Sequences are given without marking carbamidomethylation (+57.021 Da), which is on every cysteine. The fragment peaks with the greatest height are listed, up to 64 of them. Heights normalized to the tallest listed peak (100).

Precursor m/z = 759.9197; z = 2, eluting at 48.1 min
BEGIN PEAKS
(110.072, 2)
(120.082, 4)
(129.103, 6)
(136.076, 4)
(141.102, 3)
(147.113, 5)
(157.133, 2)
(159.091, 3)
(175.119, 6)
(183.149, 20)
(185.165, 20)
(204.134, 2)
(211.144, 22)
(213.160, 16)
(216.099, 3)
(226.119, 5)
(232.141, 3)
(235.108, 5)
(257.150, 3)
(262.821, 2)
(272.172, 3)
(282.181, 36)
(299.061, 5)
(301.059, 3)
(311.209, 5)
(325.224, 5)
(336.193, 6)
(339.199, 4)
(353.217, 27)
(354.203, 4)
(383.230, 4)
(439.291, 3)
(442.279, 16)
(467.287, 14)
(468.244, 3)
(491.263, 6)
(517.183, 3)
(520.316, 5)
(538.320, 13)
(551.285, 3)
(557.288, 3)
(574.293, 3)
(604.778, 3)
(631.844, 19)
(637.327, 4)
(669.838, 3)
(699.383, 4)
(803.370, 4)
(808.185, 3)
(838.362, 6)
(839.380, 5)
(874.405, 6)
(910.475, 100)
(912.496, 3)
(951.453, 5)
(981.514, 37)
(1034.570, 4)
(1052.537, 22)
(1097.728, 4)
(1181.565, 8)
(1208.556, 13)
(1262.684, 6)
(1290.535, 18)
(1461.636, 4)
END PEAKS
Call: (+42.01)-LTPLAAPNGAEPLGR
Reliability: very strong
Formula: C67H111N19O21
Mass error: +3.1 ppm
Intensity explained: 63%
Bond coverage: 9 of 14
Source protein: Carbohydrate sulfotransferase 14 (CHST14, Q8NCH0)
Protein positions: 6-20
Protein's organism: Homo sapiens
Neutral mass: 1517.825 Da
Residues the ladder does not order: L1-T2, P7-N8, G9-E11, P12-L13
Identified fragments:
- 175.12: y1
- 183.15: internal PL-CO
- 211.14: internal PL
- 232.14: y2
- 257.15: b2
- 282.18: internal PLA
- 336.19: b3-H2O
- 353.22: internal PLAA
- 354.20: b3
- 383.23: internal TPLA
- 439.29: a4
- 442.28: y4
- 467.29: b4
- 491.26: y10++
- 520.32: b5-H2O
- 538.32: b5
- 631.84: y13++
- 699.38: y7
- 910.48: y9
- 981.51: y10
- 1052.54: y11
- 1262.68: y13

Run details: Sample: Homo sapiens. MS/MS fragmentation: HCD.